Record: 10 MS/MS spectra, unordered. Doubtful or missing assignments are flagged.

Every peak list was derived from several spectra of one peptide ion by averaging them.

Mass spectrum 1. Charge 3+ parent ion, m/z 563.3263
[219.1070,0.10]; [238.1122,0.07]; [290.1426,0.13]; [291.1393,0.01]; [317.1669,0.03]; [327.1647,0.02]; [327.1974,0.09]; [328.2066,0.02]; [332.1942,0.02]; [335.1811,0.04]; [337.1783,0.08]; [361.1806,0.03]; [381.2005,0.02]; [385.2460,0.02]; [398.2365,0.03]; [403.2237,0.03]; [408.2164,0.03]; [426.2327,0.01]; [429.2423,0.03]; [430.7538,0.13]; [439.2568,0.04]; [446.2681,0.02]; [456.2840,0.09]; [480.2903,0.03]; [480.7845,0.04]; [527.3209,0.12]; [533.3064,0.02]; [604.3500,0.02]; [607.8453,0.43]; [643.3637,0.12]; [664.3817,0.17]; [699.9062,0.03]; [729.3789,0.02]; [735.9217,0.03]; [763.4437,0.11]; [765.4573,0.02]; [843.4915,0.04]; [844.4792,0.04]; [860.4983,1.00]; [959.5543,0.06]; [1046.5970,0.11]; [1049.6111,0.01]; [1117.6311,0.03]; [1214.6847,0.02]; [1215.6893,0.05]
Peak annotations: 219.11 b2, 290.14 b3, 327.16 internal APAS, 327.20 internal AALA, 328.21 internal AALA+i, 385.25 y3, 403.22 b4, 430.75 y8^2, 439.26 y4-17, 456.28 y4, 480.29 y9^2, 527.32 y5, 607.85 y12^2, 643.36 y13^2, 664.38 y6, 699.91 y14^2, 729.38 b8, 763.44 y7, 844.48 precursor^2, 860.50 y8, 959.55 y9, 1046.60 y10, 1117.63 y11, 1214.68 y12
Sequences that fit:
  FAALAPASVPVHAAPLR	99%
Bonds covered: 13 of 16

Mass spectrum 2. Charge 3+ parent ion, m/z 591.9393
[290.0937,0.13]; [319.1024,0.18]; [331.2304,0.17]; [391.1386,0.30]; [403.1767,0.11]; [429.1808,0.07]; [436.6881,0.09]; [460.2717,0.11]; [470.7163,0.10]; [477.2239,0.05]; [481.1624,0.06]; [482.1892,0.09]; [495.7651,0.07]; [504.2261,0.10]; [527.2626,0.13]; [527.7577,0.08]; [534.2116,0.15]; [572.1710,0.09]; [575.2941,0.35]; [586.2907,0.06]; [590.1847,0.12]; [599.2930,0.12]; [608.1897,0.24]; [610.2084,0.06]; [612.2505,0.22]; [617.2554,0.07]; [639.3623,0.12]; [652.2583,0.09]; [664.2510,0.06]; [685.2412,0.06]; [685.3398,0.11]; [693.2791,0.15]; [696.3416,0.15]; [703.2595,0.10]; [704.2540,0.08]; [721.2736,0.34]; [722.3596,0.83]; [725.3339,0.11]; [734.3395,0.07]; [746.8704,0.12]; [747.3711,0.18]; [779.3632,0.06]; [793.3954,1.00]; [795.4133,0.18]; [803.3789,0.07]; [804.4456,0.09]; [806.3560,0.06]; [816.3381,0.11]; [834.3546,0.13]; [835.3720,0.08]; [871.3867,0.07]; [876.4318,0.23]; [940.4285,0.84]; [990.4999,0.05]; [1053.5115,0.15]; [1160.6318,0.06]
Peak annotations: 290.09 internal SSD, 319.10 b3, 331.23 y3, 391.14 internal TSSD, 403.18 internal SSDI, 460.27 y4, 470.72 y8^2, 481.16 internal M[+15.9949]AFD, 527.26 y9^2, 527.76 y9^2+i, 575.29 y5, 590.18 b6-18, 608.19 b6, 693.28 a7, 703.26 b7-18, 704.25 b7-18+i, 721.27 b7, 722.36 y6, 793.40 y7, 806.36 a8, 816.34 b8-18, 834.35 b8, 835.37 b8+i, 876.43 y8-64, 940.43 y8, 1053.51 y9
Sequences that fit:
  GC[+57.0215]TSSDILM[+15.9949]AFDEAIK	99%
Bonds covered: 9 of 15

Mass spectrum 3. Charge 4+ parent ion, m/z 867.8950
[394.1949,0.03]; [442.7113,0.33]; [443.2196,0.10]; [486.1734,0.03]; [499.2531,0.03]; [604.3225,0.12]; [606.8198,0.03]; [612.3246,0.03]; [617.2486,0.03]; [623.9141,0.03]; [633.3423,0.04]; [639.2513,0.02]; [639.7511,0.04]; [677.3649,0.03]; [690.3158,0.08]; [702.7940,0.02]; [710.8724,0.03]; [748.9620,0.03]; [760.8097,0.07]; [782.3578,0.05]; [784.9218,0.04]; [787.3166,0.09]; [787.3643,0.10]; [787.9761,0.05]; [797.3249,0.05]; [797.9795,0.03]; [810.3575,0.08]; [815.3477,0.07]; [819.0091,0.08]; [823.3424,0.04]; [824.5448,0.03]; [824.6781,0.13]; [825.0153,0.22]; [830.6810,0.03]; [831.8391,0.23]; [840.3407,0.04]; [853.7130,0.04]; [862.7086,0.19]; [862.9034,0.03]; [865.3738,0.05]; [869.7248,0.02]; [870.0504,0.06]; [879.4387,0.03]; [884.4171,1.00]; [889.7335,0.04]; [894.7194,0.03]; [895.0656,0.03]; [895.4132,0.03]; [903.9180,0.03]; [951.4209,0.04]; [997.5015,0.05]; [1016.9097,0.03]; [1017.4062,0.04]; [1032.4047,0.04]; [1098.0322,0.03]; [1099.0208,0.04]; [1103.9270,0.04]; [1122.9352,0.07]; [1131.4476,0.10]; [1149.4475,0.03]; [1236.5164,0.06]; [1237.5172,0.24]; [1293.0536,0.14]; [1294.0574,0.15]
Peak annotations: 442.71 y8^2, 443.22 y8^2+i, 486.17 internal PADSN[+0.9840], 499.25 y9^2, 604.32 y11^2, 690.32 y6, 760.81 b14^2, 787.32 b15-18^2, 787.36 y7, 824.68 b25^3, 825.02 b25^3+i, 831.84 b16^2, 884.42 y8, 894.72 b27^3, 895.07 b27^3+i, 895.41 y18-17^2, 903.92 y18^2, 997.50 y9, 1016.91 b20^2, 1017.41 b20^2+i, 1122.94 b23-17^2, 1131.45 b23^2, 1236.52 b25^2, 1293.05 b26^2
Sequences that fit:
  GMPHSNGDLHDDPFAAPADSN[+0.9840]GGPILPPPTEMGR	60%

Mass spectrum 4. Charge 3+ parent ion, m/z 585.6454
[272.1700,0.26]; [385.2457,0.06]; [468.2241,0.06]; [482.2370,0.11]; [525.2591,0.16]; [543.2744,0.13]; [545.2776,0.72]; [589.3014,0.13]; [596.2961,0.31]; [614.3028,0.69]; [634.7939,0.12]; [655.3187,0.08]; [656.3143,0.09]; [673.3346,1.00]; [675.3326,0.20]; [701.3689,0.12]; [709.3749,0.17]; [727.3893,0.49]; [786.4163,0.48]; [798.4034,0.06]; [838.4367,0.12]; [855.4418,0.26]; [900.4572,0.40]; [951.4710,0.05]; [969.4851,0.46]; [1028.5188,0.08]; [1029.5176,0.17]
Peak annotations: 272.17 y2, 385.25 y3, 525.26 b5-18, 543.27 b5, 545.28 y4, 596.30 b6-18, 614.30 b6, 656.31 y5-17, 673.33 y5, 709.37 b7-18, 727.39 b7, 786.42 y6, 855.44 b8, 900.46 y7, 951.47 b9-18, 969.49 b9, 1028.52 y8
Sequences that fit:
  EKGDLAIQNLQC[+57.0215]LPR	99%
Bonds covered: 9 of 14

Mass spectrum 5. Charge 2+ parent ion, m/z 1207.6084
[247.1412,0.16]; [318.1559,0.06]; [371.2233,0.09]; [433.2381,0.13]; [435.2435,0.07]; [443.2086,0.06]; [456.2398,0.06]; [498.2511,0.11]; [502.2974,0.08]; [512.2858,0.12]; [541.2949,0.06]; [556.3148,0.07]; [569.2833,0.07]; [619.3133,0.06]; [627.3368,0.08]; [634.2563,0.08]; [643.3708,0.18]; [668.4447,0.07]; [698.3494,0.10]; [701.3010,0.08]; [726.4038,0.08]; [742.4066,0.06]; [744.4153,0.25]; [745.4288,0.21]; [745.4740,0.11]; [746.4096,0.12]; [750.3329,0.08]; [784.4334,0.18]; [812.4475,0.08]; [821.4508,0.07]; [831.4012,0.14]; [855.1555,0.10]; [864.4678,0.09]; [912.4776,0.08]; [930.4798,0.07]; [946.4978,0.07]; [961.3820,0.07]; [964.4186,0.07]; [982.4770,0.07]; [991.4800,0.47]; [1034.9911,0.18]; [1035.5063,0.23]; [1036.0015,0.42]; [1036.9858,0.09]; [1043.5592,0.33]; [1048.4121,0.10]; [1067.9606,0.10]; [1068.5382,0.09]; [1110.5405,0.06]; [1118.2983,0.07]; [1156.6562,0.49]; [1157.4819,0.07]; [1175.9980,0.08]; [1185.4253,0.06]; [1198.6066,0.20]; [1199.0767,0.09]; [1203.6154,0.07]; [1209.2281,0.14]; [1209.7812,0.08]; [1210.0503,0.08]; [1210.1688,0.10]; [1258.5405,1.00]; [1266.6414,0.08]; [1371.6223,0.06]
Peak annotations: 247.14 b2, 433.24 b4, 443.21 y3, 498.25 internal PITGE, 512.29 b5-18, 643.37 b6, 701.30 y5, 726.40 b7-18, 744.42 b7, 745.43 b7+i, 912.48 b9-18, 930.48 b9, 961.38 y7, 982.48 y17-18^2, 991.48 y17^2, 1034.99 y18^2, 1035.51 y18^2+i, 1036.00 y18^2+2i, 1043.56 b10, 1048.41 y8, 1156.66 b11, 1198.61 precursor-18^2, 1199.08 precursor-17^2, 1258.54 y10, 1371.62 y11
Sequences that fit:
  FVVSPITGELIPISEMEEHMR	99%
Bonds covered: 12 of 20

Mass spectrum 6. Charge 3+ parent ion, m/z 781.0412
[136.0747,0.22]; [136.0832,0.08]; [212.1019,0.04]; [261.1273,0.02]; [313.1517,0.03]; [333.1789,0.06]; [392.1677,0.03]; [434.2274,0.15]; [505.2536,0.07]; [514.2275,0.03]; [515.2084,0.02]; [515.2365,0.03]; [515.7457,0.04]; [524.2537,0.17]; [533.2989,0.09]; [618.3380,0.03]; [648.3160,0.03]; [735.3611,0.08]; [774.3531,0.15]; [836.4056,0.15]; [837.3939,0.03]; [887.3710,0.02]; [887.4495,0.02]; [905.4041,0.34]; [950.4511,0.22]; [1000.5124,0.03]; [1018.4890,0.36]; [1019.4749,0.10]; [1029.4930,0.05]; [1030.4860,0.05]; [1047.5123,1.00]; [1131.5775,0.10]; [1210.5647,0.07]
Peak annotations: 136.07 imm Y, 212.10 internal PN, 261.13 internal PY, 313.15 internal PNT, 333.18 y3, 392.17 internal MPY, 434.23 y4, 505.25 internal PYML, 514.23 b5, 515.21 internal PNTSD, 515.24 y10-18^2, 515.75 y10-17^2, 524.25 y10^2, 533.30 y5, 618.34 internal PYMLL, 648.32 y6, 735.36 y7, 774.35 b7, 836.41 y8, 887.37 b8-18, 905.40 b8, 950.45 y9, 1018.49 b9, 1029.49 y10-18, 1030.49 y10-17, 1047.51 y10, 1131.58 b10, 1210.56 y11
Sequences that fit:
  GPVEMPYMLLYPNTSDVTGEK	99%
Bonds covered: 13 of 20

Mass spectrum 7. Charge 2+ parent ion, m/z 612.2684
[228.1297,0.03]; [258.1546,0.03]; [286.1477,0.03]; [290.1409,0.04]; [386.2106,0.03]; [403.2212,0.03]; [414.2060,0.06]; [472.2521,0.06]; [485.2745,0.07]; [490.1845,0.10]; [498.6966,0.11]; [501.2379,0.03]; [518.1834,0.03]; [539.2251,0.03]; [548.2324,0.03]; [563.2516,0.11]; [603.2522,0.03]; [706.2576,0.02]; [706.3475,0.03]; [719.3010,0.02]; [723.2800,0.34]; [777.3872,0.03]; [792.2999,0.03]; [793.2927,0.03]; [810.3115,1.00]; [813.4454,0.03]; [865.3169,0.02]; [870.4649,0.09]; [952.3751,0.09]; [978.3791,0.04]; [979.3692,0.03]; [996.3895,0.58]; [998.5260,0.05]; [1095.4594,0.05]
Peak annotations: 228.13 b3, 258.15 internal VW-28, 286.15 internal VW, 290.14 y2, 386.21 a4, 403.22 y3, 414.21 b4, 490.18 y7-17^2, 498.70 y7^2, 501.24 b5, 539.23 y8-18^2, 548.23 y8^2, 563.25 y4, 603.25 precursor-18^2, 706.26 y5-17, 723.28 y5, 792.30 y6-18, 793.29 y6-17, 810.31 y6, 978.38 y7-18, 979.37 y7-17, 996.39 y7, 1095.46 y8
Sequences that fit:
  GAVWSC[+57.0215]C[+57.0215]LDR	99%
Bonds covered: 7 of 9

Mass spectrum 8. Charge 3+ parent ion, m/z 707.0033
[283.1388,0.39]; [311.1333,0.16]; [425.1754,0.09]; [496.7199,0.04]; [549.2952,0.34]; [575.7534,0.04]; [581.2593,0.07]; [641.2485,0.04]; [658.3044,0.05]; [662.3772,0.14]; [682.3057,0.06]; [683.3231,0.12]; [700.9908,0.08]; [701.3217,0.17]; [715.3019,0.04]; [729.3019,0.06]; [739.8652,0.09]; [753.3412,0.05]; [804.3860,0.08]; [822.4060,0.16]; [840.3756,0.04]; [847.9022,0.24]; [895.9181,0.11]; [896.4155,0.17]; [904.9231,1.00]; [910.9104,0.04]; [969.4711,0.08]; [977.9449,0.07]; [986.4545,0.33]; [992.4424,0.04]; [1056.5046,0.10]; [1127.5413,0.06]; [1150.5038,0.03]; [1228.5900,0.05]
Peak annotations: 283.14 a2, 311.13 b2, 425.18 b3, 496.72 b8^2, 549.30 y5, 575.75 b10^2, 641.25 b5, 662.38 y6, 683.32 y12^2, 700.99 precursor-18^3, 701.32 precursor-17^3, 729.30 b12^2, 739.87 y13^2, 804.39 y14^2, 822.41 y7, 847.90 y15^2, 895.92 y16-18^2, 896.42 y16-17^2, 904.92 y16^2, 969.47 y8, 986.45 y17^2, 992.44 b8, 1056.50 y9, 1127.54 y10, 1150.50 b10, 1228.59 y11
Sequences that fit:
  FYNSEIHTASFC[+57.0215]LPSFAK	99%
Bonds covered: 13 of 17

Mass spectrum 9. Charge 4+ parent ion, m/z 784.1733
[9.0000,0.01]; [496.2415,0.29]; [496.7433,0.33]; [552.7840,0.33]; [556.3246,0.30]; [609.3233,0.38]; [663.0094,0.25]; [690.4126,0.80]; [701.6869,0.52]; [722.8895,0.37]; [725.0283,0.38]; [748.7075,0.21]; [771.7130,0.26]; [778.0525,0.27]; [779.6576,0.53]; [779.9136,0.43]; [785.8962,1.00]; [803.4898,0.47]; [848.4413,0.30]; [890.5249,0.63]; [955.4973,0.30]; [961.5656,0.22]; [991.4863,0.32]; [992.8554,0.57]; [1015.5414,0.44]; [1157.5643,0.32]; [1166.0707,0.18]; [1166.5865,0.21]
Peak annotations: 496.24 b9^2, 496.74 b9^2+i, 552.78 b10^2, 609.32 b11^2, 663.01 b17^3, 690.41 y6, 722.89 b13^2, 725.03 b19^3, 748.71 b20^3, 779.66 precursor-18^4, 779.91 precursor-17^4, 803.49 y7, 848.44 b23^3, 890.52 y8, 961.57 y9, 991.49 b9, 1015.54 y18^2, 1157.56 b21-17^2, 1166.07 b21^2, 1166.59 b21^2+i
Sequences that fit:
  GTLDVRPDHILNLIHYEDAASLVISIMK	90%
Bonds covered: 10 of 27

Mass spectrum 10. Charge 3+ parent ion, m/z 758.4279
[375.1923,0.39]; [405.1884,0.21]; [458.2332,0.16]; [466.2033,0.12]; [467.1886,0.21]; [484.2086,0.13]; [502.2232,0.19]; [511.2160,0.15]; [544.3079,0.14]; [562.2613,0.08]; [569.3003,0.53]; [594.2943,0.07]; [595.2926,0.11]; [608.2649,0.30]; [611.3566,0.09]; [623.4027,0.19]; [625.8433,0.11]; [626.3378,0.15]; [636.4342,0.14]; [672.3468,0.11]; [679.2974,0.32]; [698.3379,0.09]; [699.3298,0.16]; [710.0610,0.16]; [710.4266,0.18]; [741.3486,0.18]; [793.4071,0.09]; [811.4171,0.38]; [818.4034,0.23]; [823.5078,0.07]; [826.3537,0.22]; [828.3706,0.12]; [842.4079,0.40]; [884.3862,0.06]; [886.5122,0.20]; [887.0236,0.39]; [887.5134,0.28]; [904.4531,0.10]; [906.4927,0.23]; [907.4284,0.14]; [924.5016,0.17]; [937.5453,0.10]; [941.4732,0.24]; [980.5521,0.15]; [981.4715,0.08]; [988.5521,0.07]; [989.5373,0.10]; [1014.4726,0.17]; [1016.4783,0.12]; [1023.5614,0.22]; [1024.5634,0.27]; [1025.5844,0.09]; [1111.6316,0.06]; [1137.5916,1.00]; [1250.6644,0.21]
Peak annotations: 484.21 b6-18, 502.22 b6, 544.31 internal PVVTF, 569.30 y9^2, 594.29 y4, 625.84 y10^2, 626.34 y10^2+i, 698.34 b8, 793.41 b9-18, 811.42 b9, 842.41 y6, 886.51 y15^2, 887.02 y15^2+i, 887.51 y15^2+2i, 906.49 b10-18, 924.50 b10, 941.47 y7, 980.55 y17^2, 1023.56 b11, 1024.56 b11+i, 1137.59 y9, 1250.66 y10
Sequences that fit:
  GAGQSTPVLLVLPVVTFYFHK	99%
Bonds covered: 10 of 20

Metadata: Derived from Zea mays. Fragmented using CID.